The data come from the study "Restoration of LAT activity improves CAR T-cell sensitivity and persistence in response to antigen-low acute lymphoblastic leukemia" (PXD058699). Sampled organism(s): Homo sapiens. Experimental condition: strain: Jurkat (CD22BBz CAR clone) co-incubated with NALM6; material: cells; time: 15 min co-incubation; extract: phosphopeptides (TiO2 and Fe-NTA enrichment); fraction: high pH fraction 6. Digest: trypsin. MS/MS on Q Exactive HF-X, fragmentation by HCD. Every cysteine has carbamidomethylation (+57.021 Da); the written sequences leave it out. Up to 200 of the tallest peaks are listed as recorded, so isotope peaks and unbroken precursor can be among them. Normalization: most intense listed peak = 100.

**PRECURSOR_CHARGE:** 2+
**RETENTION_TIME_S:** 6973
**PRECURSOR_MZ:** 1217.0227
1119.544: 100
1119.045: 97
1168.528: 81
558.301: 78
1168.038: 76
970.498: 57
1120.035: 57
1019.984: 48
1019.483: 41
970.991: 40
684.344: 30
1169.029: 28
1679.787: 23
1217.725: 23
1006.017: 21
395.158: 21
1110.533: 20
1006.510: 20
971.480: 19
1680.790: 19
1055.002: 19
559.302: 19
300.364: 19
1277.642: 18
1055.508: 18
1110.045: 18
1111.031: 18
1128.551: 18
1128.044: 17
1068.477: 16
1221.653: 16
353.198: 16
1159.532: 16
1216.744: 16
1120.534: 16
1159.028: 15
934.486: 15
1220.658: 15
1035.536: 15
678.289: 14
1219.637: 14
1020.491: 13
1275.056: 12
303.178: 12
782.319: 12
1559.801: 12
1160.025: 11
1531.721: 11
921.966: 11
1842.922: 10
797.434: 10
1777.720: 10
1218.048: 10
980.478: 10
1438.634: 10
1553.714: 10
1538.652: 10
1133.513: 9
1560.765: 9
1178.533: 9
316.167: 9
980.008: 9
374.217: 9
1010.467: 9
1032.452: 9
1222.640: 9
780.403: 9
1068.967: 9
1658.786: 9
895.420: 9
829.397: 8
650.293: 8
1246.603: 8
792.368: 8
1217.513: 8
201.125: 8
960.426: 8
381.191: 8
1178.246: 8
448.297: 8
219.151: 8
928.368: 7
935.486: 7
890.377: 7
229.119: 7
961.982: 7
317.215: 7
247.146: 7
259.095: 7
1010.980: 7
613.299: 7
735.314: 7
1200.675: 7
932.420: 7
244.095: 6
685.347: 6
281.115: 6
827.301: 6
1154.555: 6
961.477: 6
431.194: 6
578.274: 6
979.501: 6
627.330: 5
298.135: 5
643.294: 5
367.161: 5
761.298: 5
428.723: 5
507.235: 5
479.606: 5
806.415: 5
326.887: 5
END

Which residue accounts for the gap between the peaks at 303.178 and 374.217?
The two peaks differ by 71.039; this matches alanine (A), residue mass 71.037.

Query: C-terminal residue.
R (arginine).

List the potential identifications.
[Gln->pyro-Glu]-QDAPPWGS[Phospho]GVELTHLGS[Phospho]PSAQR, probability 99%

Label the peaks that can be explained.
303.178 is y2 | 374.217 is y3 | 558.301 is y5 | 782.319 is y7 | 895.420 is y8 | 1032.452 is y9 | 1133.513 is y10 | 1246.603 is y11 | 1531.721 is y14 | 1068.477 is y19^2+ | 395.158 is b4 | 678.289 is b6 | 735.314 is b7 | 1538.652 is b14 | 627.330 is y6-H3PO4 | 684.344 is y7-H3PO4 | 797.434 is y8-H3PO4 | 934.486 is y9-H3PO4 | 1035.536 is y10-H3PO4 | 1277.642 is y12-H3PO4 | 829.397 is y16-H3PO4^2+ | 1019.483 is y19-H3PO4^2+ | 1055.002 is y20-H3PO4^2+ | 960.426 is b10-H3PO4 | 761.298 is b14-NH3^2+ | 1553.714 is b15-H3PO4 | 367.161 is a4 | 650.293 is a6 | 1168.038 is prec-H3PO4^2+ | 201.125 is int. VE-CO | 229.119 is int. VE | 381.191 is int. PPW | 559.302 is y5 13C | 685.347 is y7-H3PO4 13C | 935.486 is y9-H3PO4 13C | 1019.984 is y19-H3PO4^2+ 13C | 1020.491 is y19-H3PO4^2+ 13C2 | 1055.508 is y20-H3PO4^2+ 13C

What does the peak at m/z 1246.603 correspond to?
mz=1246.603; ion=y11; description=the last 11 residues (LTHLGSPSAQR), charge 1+

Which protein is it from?
PH and SEC7 domain-containing protein 4 (PSD4, Q8NDX1), residues 102 to 123.

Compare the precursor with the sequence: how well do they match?
The calculated m/z is 1217.0172, so the error is +4.5 ppm.

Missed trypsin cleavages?
Count: 0.